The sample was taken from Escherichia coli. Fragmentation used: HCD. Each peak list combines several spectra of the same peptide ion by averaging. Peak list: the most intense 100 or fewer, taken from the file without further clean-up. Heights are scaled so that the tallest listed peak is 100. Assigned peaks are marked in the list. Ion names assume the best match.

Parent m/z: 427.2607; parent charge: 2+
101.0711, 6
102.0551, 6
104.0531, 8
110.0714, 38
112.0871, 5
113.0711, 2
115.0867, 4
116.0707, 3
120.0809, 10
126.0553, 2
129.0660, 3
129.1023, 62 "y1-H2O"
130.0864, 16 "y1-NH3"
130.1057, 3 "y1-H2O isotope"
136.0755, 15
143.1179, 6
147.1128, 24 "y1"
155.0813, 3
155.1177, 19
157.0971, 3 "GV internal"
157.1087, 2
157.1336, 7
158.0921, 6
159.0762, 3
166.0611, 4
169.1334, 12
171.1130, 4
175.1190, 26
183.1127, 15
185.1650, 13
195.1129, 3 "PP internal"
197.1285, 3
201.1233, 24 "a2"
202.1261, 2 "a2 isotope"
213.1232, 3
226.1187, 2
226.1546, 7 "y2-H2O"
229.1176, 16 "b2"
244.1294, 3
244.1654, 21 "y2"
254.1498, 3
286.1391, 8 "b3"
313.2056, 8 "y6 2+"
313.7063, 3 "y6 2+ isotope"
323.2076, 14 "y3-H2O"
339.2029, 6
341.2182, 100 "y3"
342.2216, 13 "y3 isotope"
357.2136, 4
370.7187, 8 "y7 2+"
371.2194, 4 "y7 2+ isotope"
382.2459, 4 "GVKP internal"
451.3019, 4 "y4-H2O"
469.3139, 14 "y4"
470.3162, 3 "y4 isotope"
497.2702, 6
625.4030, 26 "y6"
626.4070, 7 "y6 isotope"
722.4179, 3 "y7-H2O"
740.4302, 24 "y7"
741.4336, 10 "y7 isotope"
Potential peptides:
1. LDGVKPPK (prob. 0.99)
Mods: none
Explained intensity: 63%
Cleavages seen: 7 of 7
From protein: Pyruvate formate-lyase 1-activating enzyme (pflA, P0A9N4)
Position in protein: 219-226
Organism: Escherichia coli